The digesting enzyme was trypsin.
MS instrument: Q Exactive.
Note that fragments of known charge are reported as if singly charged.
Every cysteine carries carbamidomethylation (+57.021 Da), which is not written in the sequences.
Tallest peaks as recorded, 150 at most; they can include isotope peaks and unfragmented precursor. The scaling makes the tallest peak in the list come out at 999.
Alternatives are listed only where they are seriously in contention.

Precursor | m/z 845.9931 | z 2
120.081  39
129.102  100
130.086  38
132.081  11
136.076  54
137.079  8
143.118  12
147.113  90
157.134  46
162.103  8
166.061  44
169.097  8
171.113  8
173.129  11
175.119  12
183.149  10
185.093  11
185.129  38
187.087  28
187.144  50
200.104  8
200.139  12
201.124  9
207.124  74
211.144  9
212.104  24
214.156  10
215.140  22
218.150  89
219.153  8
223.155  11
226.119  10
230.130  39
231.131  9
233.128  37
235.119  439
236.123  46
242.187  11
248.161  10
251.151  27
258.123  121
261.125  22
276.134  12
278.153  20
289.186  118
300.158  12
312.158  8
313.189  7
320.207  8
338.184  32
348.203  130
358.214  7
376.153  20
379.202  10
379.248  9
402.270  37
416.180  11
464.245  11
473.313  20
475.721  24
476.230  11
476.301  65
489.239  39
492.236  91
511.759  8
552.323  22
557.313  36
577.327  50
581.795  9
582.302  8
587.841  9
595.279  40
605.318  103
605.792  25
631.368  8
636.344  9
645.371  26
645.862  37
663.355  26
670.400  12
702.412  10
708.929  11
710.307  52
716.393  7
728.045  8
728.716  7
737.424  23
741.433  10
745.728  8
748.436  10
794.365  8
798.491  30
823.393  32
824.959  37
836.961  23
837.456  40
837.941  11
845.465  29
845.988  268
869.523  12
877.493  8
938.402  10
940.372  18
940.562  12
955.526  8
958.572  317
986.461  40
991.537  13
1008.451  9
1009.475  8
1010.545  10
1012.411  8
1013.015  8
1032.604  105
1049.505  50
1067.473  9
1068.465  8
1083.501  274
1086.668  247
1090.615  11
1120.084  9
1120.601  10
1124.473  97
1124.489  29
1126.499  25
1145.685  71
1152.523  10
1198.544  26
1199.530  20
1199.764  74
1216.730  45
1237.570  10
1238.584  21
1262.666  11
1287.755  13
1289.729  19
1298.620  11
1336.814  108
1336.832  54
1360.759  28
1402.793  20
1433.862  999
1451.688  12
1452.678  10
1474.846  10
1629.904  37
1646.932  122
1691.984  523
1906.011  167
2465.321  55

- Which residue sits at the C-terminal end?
  K = lysine.

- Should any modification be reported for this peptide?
  No, none.

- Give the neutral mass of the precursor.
  Computed: 1689.972 Da. Method: (m/z − 1.00728) × 2.

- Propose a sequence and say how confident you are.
  AWPHIKPIFQAIAAK
Confidence: very strong, 99%

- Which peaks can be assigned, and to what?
  y1 147.113; y2 218.150; y3 289.186; y4 402.270; y5 473.313; y7 748.436; y9 958.572; y10 1086.668; y11 1199.764; y12 1336.814; y13 1433.862; b2 258.123; b4 492.236; b5 605.318; b9 1090.615; b11 1289.729; b11²⁺ 645.371; b12 1402.793; b13²⁺ 737.424; y1-H2O 129.102; y1-NH3 130.086; y2-H2O 200.139; y2-NH3 201.124; y13-NH3²⁺ 708.929; b6-NH3 716.393; a2 230.130; a5 577.327; precursor²⁺ 845.988; internal-AI-CO 157.134; internal-PI-CO 183.149; internal-AI 185.129; internal-QA 200.104; internal-PH-CO 207.124; internal-PI 211.144; internal-HI-CO 223.155; internal-PH 235.119; internal-IK 242.187; internal-HI 251.151; internal-FQ 276.134; internal-QAI 313.189; internal-PHI 348.203; internal-PIF 358.214; internal-HIK 379.248; internal-PHIK 476.301; F immonium 120.081; y2 13C 219.153; internal-PH 13C 236.123